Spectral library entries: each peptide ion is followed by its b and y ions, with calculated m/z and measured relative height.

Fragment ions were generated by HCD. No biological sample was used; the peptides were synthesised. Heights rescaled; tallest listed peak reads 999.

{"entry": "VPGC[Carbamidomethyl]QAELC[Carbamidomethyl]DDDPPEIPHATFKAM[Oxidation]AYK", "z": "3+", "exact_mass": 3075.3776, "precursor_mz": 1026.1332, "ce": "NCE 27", "Mz": [147.113,197.128,310.176,381.213,414.181,528.249,542.239,592.300,599.286,613.276,640.826,697.368,727.381,742.319,810.416,855.403,858.943,874.449,916.456,973.969,975.497,1015.434,1015.933,1046.534,1051.451,1111.498,1130.460,1168.040,1183.593,1232.562,1245.487,1268.080,1280.646,1332.109,1360.514,1393.730,1440.635,1619.825,1683.662,1716.878,1796.747], "i": [10,20,23,28,21,18,46,38,25,62,221,38,13,85,47,105,999,22,24,15,31,39,9,54,8,21,22,14,34,11,46,22,212,9,469,19,9,25,9,30,13], "annotation": ["y1","b2","y2","y3","b4","y4","b5","y10++","y5","b6","y11++","y12++","y6","b7","y14++","b8","y15++","y7","y16++","y17++","y8","b9","b18++","y9","b19++","y19++","b10","y20++","y10","y21++","b11","y22++","y11","y23++","b12","y12","y25++","y14","b15","y15","b16"]}

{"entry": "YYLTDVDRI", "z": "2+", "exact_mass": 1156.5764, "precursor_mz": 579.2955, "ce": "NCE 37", "Mz": [132.102,288.203,327.134,403.230,502.298,617.325,718.373,831.457,994.520], "i": [40,380,279,47,440,269,999,908,205], "annotation": ["y1","y2","b2","y3","y4","y5","y6","y7","y8"]}

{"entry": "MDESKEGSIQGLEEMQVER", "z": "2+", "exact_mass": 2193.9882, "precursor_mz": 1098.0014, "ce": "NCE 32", "Mz": [175.119,247.075,304.162,376.117,403.230,463.149,531.289,591.244,662.329,720.287,777.308,791.372,864.340,866.930,910.446,920.414,974.968,977.424,1032.481,1033.498,1090.520,1105.483,1218.578,1331.662,1418.694,1475.716,1604.758], "i": [319,325,93,268,130,251,143,132,335,394,133,253,142,164,309,416,151,148,66,203,999,68,642,444,274,769,570], "annotation": ["y1","b2","y2","b3","y3","b4","y4","b5","y5","b6","b7","y6","b8","y15++","y16++","y7","y17++","b9","y18++","y8","y9","b10","y10","y11","y12","y13","y14"]}

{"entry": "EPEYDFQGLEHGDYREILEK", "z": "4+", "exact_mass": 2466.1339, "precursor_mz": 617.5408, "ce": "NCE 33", "Mz": [147.113,227.103,276.155,389.239,420.551,463.565,475.769,502.324,520.267,533.282,561.793,562.953,611.976,630.323,634.235,650.318,694.844,704.673,731.336,747.687,751.386,779.897,843.926,917.460,950.531,974.974,1039.958,1056.505,1065.557,1122.579,1259.638], "i": [196,47,56,65,24,10,913,27,132,13,110,52,162,333,12,156,221,72,11,18,129,999,177,137,66,165,26,17,15,68,31], "annotation": ["y1","b2","y2","y3","y10+++","y11+++","y7++","y4","y13+++","y8++","y9++","y14+++","y15+++","y10++","b5","y16+++","y11++","y17+++","b18+++","y18+++","y12++","y13++","y14++","y15++","y7","y16++","b17++","y17++","y8","y9","y10"]}

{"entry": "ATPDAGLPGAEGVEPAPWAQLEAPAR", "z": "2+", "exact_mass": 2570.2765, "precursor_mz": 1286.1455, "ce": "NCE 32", "Mz": [173.092,175.119,246.156,270.145,343.209,385.172,414.246,456.209,513.230,543.289,626.314,656.373,723.367,780.389,784.431,796.415,851.426,855.468,973.492,980.468,1030.034,1037.490,1041.548,1136.558,1138.600,1200.103,1209.637,1265.601,1306.690,1433.691,1435.733,1534.801,1591.823,1720.865,1791.902,1848.924,1945.977], "i": [20,62,12,13,299,33,312,26,130,110,226,131,23,42,117,12,49,144,540,43,24,15,34,36,487,67,55,25,999,15,376,59,257,106,35,47,533], "annotation": ["b2","y1","y2","b3","y3","b4","y4","b5","b6","y5","b7","y6","b8","b9","y7","y15++","b10","y8","y19++","b11","y20++","b12","y9","b13","y10","y24++","y11","b14","y12","b16","y13","y14","y15","y16","y17","y18","y19"]}

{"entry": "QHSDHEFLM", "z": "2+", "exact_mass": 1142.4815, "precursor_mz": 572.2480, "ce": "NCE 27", "Mz": [150.058,263.142,266.125,367.646,441.180,468.184,497.723,605.243,734.285,881.354,994.438], "i": [793,672,253,511,999,113,447,125,175,360,192], "annotation": ["y1","y2","b2","b6++","b7++","b4","b8++","b5","b6","b7","b8"]}

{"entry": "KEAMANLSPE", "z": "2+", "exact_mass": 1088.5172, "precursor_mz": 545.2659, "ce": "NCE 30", "Mz": [148.060,245.113,258.145,329.182,332.145,379.697,423.213,460.222,531.260,630.309,645.302,758.387,845.419], "i": [54,999,8,10,62,12,14,9,19,7,49,58,290], "annotation": ["y1","y2","b2","b3","y3","b7++","b8++","b4","b5","y6","b6","b7","b8"]}

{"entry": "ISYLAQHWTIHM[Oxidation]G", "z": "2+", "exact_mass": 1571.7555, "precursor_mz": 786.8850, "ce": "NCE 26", "Mz": [201.123,223.075,360.134,364.187,473.218,477.271,548.308,548.753,574.265,605.295,607.322,675.851,686.827,730.343,749.369,760.345,813.425,897.404,999.505,1025.462,1096.499,1100.552,1209.583,1213.636,1350.695], "i": [87,368,907,338,137,159,111,118,440,304,98,999,397,336,788,401,309,566,377,334,570,346,177,574,207], "annotation": ["b2","y2","y3","b3","y4","b4","b5","y9++","y5","y10++","b10++","b11++","y11++","y12++","b12++","y6","b7","y7","b8","y8","y9","b9","y10","b10","b11"]}